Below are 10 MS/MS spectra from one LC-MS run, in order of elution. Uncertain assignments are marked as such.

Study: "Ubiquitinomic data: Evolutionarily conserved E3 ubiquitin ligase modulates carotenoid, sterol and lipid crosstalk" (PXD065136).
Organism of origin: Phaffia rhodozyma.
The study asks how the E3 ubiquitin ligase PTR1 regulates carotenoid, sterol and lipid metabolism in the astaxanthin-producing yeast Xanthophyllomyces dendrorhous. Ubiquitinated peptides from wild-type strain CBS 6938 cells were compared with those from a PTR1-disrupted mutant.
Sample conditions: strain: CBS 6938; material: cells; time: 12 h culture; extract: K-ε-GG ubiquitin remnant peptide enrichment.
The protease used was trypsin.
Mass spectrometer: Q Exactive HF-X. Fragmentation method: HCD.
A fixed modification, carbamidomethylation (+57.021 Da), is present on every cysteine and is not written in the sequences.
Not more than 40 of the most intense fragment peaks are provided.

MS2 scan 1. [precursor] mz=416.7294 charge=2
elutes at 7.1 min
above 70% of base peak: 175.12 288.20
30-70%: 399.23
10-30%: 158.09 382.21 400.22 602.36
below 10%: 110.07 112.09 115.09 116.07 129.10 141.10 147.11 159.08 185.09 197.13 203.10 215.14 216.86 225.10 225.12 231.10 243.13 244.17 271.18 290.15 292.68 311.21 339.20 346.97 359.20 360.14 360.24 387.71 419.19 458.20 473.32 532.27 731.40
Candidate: TEEIGKR
Estimated probability: 0.80
Assignments: R-NH3 immonium = 112.09, y1-NH3 = 158.09, y1 = 175.12, a2 = 203.10, b2 = 231.10, y5-H2O²⁺ = 292.68, b3 = 360.14, y3 = 360.24, y4 = 473.32, y5 = 602.36, y6 = 731.40

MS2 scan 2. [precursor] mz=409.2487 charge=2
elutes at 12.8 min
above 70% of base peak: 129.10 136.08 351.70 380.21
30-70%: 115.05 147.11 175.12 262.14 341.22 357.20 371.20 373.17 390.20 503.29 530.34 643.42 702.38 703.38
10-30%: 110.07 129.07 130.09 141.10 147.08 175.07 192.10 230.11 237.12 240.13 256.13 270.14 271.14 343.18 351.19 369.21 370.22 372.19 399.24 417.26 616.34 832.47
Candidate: none found

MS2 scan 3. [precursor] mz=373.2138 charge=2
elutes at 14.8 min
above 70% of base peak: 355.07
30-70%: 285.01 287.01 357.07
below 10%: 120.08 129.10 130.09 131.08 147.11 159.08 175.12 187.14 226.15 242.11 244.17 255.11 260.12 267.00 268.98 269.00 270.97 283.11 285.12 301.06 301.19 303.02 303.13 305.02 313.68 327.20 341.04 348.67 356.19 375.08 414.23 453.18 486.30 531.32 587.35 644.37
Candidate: TGTLPTR
Estimated probability: 0.60
Assignments: a2 = 131.08, b2 = 159.08, y1 = 175.12, b3-H2O = 242.11, b3 = 260.12, y6-H2O²⁺ = 313.68, y3-NH3 = 356.19, y4 = 486.30, y5 = 587.35, y6 = 644.37

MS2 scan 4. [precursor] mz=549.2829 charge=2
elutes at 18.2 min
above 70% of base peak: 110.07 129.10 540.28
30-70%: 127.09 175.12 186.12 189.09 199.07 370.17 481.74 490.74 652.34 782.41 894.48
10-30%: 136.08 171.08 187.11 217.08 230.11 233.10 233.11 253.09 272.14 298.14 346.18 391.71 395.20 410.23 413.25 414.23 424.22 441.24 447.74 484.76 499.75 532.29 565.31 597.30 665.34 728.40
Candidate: unassigned

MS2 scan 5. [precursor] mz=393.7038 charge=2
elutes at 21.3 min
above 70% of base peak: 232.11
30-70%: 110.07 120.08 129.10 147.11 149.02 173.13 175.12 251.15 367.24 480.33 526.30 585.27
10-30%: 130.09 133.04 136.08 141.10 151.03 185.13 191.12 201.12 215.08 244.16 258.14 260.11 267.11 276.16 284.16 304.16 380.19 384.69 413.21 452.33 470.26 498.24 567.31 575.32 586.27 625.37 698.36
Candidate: no reliable match
Part of the spectrum fits: RPILLSGHER [z=3] - y1 = 175.12, y2 = 304.16, b3 = 367.24, b4 = 480.33, y4 = 498.24, y5 = 585.27, y6 = 698.36

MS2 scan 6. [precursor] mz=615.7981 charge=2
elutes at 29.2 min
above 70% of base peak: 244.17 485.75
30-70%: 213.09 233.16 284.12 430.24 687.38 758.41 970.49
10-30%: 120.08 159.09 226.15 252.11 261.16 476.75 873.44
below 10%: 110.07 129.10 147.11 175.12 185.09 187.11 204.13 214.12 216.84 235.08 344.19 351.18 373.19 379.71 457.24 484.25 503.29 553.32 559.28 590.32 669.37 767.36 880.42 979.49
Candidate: NHVELNAYDR
Estimated probability: 0.30
Assignments: H immonium = 110.07, y1 = 175.12, b2-NH3 = 235.08, b2 = 252.11, b3 = 351.18, y7 = 880.42, y8 = 979.49

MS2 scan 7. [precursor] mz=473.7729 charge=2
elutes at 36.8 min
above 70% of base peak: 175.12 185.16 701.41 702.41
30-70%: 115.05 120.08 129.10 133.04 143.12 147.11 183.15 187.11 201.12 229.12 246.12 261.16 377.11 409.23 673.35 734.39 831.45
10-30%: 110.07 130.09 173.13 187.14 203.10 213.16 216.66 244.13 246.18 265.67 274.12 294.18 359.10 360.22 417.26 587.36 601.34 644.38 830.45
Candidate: VLSGVMVNK
Estimated probability: 0.85
Elemental formula: C41H75N11O12S
Organism: Phaffia rhodozyma
Assignments: y1-H2O = 129.10, y1-NH3 = 130.09, y1 = 147.11, a2 = 185.16, b2 = 213.16, y2-NH3 = 244.13, y2 = 261.16, y3 = 360.22, y7 = 734.39, y8-NH3 = 830.45

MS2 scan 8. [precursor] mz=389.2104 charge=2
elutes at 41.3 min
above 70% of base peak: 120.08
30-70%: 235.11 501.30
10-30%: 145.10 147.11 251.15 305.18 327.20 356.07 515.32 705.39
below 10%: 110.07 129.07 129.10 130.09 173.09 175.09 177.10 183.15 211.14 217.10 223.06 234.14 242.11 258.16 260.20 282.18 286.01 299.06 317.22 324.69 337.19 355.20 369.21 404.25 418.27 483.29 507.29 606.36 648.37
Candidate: DFPLASK
Estimated probability: 0.90
Elemental formula: C36H56N8O11
Organism: Phaffia rhodozyma
Assignments: F immonium = 120.08, y1-H2O = 129.10, y1-NH3 = 130.09, y1 = 147.11, internal-PL-CO = 183.15, internal-PL = 211.14, y2 = 234.14, a2 = 235.11, y5²⁺ = 258.16, internal-PLA = 282.18, y3 = 305.18, internal-PLAS = 369.21, y4 = 418.27, y5 = 515.32

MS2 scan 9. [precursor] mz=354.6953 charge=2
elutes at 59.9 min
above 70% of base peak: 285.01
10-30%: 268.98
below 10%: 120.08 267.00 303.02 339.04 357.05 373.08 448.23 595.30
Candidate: unassigned

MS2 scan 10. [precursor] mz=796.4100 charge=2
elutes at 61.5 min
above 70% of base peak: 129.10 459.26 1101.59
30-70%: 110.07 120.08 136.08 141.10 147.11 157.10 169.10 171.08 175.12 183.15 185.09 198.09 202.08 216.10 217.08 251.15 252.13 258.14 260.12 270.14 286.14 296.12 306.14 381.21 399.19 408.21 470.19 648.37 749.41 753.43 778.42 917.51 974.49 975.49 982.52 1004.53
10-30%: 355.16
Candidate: SNASHLVNLSSTFSK
Estimated probability: 0.40
Assignments: H immonium = 110.07, F immonium = 120.08, y1-H2O = 129.10, y1 = 147.11, b2 = 202.08, y3 = 381.21, y9 = 982.52